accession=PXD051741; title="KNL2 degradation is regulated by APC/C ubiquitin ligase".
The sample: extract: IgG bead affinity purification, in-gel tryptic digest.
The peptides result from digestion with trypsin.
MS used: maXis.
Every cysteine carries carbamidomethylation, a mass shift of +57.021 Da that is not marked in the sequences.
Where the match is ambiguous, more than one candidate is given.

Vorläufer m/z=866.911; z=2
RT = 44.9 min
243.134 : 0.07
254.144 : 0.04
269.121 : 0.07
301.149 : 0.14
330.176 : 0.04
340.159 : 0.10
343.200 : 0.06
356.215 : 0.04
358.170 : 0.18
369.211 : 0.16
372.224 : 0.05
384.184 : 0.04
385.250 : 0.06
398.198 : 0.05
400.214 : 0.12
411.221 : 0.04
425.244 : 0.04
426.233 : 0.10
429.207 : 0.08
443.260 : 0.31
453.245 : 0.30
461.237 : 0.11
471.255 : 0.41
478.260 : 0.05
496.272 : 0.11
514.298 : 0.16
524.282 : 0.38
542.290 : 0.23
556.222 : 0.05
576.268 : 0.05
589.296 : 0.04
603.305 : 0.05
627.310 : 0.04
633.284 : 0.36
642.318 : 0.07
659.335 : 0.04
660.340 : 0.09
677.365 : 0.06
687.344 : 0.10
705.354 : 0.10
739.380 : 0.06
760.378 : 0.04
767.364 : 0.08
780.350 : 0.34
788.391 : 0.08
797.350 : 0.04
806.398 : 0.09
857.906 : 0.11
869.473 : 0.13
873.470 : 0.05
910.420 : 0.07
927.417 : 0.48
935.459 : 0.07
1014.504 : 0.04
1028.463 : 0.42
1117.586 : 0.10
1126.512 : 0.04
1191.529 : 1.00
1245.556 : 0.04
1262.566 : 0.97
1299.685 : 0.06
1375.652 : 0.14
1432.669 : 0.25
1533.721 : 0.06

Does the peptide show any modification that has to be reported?
No modifications to list.

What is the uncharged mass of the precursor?
Mass (neutral) 1731.807 Da, computed as (m/z − 1.00728) × 2.

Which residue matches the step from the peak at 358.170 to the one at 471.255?
The step is 113.085; leucine or isoleucine (L/I) has residue mass 113.084 and matches it.

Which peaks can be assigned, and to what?
y4 461.237; y5 576.268; y6 633.284; y7 780.350; y8 927.417; y9 1028.463; y10 1191.529; y11 1262.566; y12 1375.652; y13 1432.669; y14 1533.721; y14 2+ 767.364; b4 301.149; b5 358.170; b6 471.255; b7 542.290; b8 705.354; b9 806.398; b5-H2O 340.159; b6-H2O 453.245; b7-H2O 524.282; b8-H2O 687.344; b9-H2O 788.391; b10-H2O 935.459; a5 330.176; a6 443.260; a7 514.298; a8 677.365; precursor-H2O 2+ 857.906

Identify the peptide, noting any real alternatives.
AGATGLAYTFFGDQDAK (very high)

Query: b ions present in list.
b4, b5, b6, b7, b8 and b9.